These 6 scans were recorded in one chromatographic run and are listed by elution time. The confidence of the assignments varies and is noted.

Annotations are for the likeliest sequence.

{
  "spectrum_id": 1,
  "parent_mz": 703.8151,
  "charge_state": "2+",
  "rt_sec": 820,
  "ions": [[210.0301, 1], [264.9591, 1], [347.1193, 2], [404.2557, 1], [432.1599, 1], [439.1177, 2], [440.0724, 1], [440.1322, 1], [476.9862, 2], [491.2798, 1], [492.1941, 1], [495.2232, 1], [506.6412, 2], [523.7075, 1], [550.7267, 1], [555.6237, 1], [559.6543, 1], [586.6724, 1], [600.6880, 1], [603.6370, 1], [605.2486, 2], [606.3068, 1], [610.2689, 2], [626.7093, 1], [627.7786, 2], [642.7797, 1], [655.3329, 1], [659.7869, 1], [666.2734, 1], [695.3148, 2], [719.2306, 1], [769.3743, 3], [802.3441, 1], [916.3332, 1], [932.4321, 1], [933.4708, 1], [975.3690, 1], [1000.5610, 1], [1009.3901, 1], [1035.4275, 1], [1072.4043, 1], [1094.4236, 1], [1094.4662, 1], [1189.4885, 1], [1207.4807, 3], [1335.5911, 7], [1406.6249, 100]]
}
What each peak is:
404.2557  y4
491.2798  y5 +S
606.3068  y6 +D
769.3743  y7 +Y
932.4321  y8 +Y
1207.4807  y10 +DC(cam)
1335.5911  y11 +K
916.3332  b7
1189.4885  b10 +SSV
659.7869  y11-NH3^2
1072.4043  b9-H2O
695.3148  p-NH3^2
1406.6249  p
Top candidate: AKDC(cam)YYDSSVAK
Match probability: 0.90
PTMs: carbamidomethylation on C4; Mass error: -1.9 ppm; Explained intensity: 73%; Bonds covered: 8 of 11

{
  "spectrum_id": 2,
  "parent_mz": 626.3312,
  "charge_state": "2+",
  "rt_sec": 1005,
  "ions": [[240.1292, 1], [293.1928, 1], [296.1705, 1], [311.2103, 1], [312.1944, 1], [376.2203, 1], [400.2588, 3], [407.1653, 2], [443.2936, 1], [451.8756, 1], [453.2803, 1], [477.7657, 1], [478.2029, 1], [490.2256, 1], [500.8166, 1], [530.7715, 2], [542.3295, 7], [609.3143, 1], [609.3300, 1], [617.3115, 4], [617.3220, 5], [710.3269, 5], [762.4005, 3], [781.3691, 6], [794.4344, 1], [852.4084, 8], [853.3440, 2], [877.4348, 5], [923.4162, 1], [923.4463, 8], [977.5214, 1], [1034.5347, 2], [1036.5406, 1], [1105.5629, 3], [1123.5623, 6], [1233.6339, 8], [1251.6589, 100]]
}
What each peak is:
710.3269  y6
781.3691  y7 +A
852.4084  y8 +A
923.4463  y9 +A
1036.5406  y10 +L
1123.5623  y11 +S
400.2588  b4
542.3295  b6 +AA
762.4005  b8 +GY
877.4348  b9 +D
1105.5629  b11 +VE
311.2103  b3-H2O
312.1944  b3-NH3
453.2803  b5-H2O
617.3220  p-H2O^2
1251.6589  p
Top candidate: KSLAAAGYDVEK
Match probability: 0.99
PTMs: none; Mass error: -2.3 ppm; Explained intensity: 81%; Bonds covered: 9 of 11

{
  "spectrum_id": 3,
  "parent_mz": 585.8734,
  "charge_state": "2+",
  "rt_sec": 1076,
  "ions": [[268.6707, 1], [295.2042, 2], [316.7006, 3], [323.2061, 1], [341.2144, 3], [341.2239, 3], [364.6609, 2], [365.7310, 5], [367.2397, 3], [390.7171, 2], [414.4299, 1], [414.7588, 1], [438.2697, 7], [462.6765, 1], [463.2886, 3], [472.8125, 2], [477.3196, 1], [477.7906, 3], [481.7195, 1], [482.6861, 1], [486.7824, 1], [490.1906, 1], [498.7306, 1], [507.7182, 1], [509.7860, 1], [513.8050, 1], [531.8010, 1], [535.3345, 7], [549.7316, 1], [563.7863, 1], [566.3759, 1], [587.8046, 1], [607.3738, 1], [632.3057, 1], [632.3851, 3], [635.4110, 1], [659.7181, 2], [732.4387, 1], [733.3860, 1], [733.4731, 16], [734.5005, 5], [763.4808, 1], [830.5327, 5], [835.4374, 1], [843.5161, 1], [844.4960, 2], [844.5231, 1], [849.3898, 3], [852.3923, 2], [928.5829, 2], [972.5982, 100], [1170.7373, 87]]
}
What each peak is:
341.2144  y3 +PPK
438.2697  y4 +P
972.5982  y9
733.4731  b7
367.2397  b7^2
830.5327  b8 +P
323.2061  b6-NH3^2
1170.7373  p
535.3345  internal PLRPA
632.3851  internal PLRPAP
Top candidate: VVPLRPAPPPK
Match probability: 0.90
PTMs: none; Mass error: +3.2 ppm; Explained intensity: 76%; Bonds covered: 3 of 10

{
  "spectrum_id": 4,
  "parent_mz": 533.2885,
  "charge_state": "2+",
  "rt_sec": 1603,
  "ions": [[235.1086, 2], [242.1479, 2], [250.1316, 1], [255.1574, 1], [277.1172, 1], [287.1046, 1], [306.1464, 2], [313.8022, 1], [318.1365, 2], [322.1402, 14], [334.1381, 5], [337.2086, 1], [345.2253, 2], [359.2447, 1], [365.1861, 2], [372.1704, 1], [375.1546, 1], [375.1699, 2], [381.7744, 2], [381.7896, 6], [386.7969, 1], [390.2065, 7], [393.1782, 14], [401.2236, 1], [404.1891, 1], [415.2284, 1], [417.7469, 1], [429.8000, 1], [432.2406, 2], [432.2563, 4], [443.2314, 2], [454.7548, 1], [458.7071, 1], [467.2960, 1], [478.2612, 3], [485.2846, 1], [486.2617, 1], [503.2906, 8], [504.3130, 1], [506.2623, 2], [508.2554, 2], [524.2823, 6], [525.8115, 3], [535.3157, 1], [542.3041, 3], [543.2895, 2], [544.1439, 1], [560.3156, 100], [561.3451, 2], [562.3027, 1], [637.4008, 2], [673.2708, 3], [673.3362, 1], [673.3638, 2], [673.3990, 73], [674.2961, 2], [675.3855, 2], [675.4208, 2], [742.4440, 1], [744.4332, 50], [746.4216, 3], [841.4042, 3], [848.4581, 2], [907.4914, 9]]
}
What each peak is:
560.3156  y4
673.3990  y5 +L
744.4332  y6 +A
235.1086  b2 +AY
322.1402  b3 +S
393.1782  b4 +A
506.2623  b5 +L
542.3041  y4-H2O
543.2895  y4-NH3
375.1699  b4-H2O
524.2823  p-H2O^2
Top candidate: AYSALKEQR
Match probability: 0.40

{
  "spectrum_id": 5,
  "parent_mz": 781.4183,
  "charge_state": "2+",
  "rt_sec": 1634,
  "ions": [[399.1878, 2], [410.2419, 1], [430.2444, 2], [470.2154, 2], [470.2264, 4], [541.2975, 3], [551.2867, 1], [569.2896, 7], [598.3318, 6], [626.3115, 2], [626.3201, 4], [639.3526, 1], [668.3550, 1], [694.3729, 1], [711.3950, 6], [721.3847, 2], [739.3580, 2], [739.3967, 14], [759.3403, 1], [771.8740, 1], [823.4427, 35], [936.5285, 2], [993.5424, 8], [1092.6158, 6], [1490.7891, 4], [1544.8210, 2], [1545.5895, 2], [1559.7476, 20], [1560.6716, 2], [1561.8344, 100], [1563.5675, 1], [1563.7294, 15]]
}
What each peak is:
430.2444  y4
598.3318  y6 +PA
823.4427  y8 +PQ
936.5285  y9 +L
993.5424  y10 +G
1092.6158  y11 +V
1490.7891  y15
470.2264  b5
569.2896  b6 +V
626.3115  b7 +G
739.3967  b8 +L
551.2867  b6-H2O
721.3847  b8-H2O
541.2975  a6
1561.8344  p
399.1878  internal PATE
Top candidate: APATEVGLPQPAPSAR
Match probability: 0.90
PTMs: none; Mass error: -2.5 ppm; Explained intensity: 76%; Bonds covered: 7 of 15

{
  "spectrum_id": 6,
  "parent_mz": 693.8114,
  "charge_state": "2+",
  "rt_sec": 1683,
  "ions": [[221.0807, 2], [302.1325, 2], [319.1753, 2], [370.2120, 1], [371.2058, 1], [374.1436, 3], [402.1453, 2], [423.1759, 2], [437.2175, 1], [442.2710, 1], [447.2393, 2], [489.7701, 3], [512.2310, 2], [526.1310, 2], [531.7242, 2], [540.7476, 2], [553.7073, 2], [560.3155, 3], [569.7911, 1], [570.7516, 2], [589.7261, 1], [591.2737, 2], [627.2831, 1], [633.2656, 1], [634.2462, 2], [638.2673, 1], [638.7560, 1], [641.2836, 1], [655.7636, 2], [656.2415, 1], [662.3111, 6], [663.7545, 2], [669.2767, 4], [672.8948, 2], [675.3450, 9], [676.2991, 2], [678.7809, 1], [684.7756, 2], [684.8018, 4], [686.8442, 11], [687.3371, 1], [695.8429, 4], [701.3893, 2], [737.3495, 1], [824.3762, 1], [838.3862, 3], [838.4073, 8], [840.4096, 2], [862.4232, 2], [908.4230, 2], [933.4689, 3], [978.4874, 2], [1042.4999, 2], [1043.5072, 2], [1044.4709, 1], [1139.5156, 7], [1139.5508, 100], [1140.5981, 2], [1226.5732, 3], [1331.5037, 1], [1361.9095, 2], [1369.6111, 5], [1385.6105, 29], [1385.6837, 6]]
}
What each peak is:
319.1753  y3 +SGR
560.3155  y5 +LQ
675.3450  y6 +D
838.4073  y7 +Y
1042.4999  y9 +GF
1139.5508  y10 +P
1226.5732  y11 +S
402.1453  b4
684.8018  p-H2O^2
1043.5072  y9+i
Top candidate: C(cam)SPGFYDLQSGR
Match probability: 0.99
PTMs: carbamidomethylation on C1; Mass error: +3.5 ppm; Explained intensity: 47%; Bonds covered: 8 of 11

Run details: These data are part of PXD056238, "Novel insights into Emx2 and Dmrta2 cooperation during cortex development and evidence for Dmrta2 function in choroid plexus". The origin of the sample is Mus musculus. Mouse embryonic cortex was used for RIME (endogenous immunoprecipitation and mass spectrometry) to identify interaction partners of the transcription factor Emx2. The design likely compares wild-type samples against control immunoprecipitation. The digestion used trypsin. These spectra were measured on timsTOF Pro.